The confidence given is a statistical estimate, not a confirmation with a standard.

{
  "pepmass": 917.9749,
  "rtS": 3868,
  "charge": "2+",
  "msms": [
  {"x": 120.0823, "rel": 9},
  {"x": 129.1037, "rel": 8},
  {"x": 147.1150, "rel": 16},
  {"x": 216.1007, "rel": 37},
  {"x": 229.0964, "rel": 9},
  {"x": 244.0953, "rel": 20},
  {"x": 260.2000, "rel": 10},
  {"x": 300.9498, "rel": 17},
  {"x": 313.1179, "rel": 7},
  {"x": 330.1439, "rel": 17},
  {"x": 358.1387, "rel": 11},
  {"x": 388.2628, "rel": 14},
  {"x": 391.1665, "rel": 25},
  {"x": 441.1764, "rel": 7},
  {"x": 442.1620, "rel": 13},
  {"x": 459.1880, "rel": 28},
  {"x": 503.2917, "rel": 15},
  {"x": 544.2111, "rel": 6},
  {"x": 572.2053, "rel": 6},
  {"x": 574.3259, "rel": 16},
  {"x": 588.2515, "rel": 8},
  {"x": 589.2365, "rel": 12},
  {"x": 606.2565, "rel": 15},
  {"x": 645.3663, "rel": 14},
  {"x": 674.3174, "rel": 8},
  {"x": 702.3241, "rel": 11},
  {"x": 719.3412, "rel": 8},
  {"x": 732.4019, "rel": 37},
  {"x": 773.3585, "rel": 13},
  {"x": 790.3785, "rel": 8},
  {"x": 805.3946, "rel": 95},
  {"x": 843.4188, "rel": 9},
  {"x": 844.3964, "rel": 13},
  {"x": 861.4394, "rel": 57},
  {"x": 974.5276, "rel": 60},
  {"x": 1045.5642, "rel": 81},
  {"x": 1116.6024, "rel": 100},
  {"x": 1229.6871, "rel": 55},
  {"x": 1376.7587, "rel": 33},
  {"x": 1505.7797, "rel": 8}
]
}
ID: TNNEFLAALESAADQIK (prob. 0.99)
Elemental formula: C79H127N21O29
Theoretical neutral mass: 1833.9109 Da
Matched intensity: 85%
Backbone bonds with an ion: 15 of 16
Species: Leuconostoc gelidum
Precursor neutral mass: 1833.935 Da
Peptide ends: one end was not made by the enzyme
Interpreted peaks:
ion	m/z
y1	147.1150
y2	260.2000
y3	388.2628
y4	503.2917
y5	574.3259
y6	645.3663
y7	732.4019
y8	861.4394
y9	974.5276
y10	1045.5642
y11	1116.6024
y12	1229.6871
y13	1376.7587
b2	216.1007
b3	330.1439
b4	459.1880
b5	606.2565
b6	719.3412
b7	790.3785
y1-H2O	129.1037
y8-H2O	843.4188
b3-NH3	313.1179
b4-H2O	441.1764
b4-NH3	442.1620
b5-H2O	588.2515
b5-NH3	589.2365
b6-NH3	702.3241
b7-NH3	773.3585
b8-NH3	844.3964
internal NN	229.0964
internal NE	244.0953
internal NNE	358.1387
internal NEF	391.1665
imm(F)	120.0823

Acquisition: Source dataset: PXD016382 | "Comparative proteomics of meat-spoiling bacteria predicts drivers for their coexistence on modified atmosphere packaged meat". Recorded for this sample: material: bacterial cells; medium: meat simulation medium; time: exponential growth phase. The digesting enzyme was trypsin. The spectra come from Q Exactive HF-X, and fragmentation was by HCD.